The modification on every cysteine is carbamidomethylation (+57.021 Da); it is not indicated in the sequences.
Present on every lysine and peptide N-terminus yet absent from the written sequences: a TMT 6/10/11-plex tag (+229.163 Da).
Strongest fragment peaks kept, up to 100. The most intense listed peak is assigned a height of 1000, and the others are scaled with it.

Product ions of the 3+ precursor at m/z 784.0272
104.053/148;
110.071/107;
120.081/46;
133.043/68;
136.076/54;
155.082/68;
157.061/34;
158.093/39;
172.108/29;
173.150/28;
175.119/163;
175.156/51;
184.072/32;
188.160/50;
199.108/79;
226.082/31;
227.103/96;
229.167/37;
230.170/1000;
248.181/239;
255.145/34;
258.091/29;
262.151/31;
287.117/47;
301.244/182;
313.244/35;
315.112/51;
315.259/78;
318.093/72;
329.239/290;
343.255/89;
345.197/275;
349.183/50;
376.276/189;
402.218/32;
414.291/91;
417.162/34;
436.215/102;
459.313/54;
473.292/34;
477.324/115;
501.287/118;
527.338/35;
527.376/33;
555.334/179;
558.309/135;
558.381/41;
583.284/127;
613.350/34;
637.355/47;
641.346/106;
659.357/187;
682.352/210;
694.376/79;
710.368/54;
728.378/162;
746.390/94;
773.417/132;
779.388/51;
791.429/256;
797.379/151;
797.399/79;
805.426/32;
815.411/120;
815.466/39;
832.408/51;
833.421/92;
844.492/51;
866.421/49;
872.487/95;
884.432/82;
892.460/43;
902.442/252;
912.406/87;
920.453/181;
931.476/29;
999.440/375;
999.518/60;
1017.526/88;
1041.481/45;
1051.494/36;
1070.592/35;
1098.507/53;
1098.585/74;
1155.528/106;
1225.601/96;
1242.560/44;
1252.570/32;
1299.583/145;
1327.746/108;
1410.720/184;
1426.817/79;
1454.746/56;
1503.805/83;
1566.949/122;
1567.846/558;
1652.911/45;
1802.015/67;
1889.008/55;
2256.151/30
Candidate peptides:
1. N(deam)GVGTSSSMGSGVSDDVFSSSR (confident)
Mods: deamidation on N1 | Molecular formula: C91[13C]4H153N26[15N]O40S | Backbone bonds with an ion: 21 of 21 | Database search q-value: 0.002 | Protein: Desmoplakin (DSP, P15924) | Organism: Homo sapiens | Measured neutral mass: 2349.060 Da | Order not fixed by the main ion series: none
Fragment matches:
- 230.17: tag ion
- 999.44: y_9
- 345.20: b_1
- 902.44: b_8-H2O
- 682.35: y_6
- 659.36: b_5
- 920.45: b_8
- 175.12: y_1
- 728.38: b_6-H2O
- 797.38: y_7
- 104.05: imm. M
- 1299.58: y_13
- 558.31: b_4
- 583.28: y_5
- 815.41: b_7-H2O
- 501.29: b_3
- 641.35: b_5-H2O
- 1155.53: y_11
- 436.22: y_4
- 746.39: b_6
- 833.42: b_7
- 912.41: y_8
- 318.09: int SDD
- 1098.51: y_10
- 349.18: y_3
- 120.08: imm. F
- 1242.56: y_12
- 892.46: a_8
- 158.09: y_1-NH3
- 1051.49: b_9
- 473.29: a_3
- 417.16: int VSDD
- 1252.57: b_12
- 402.22: b_2
- 805.43: a_7
- 262.15: y_2

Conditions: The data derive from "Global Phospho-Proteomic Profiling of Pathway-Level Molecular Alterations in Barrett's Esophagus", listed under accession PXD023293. Organism(s): Homo sapiens. Conditions of this sample: material: esophageal biopsy; multiplexed: Barrett's esophagus, paired adjacent normal and non-Barrett's control biopsies. Proteins were subjected to digestion with trypsin. Run on Q Exactive HF-X. Multiply charged fragments may be listed at their singly charged m/z, since the data were charge-deconvoluted.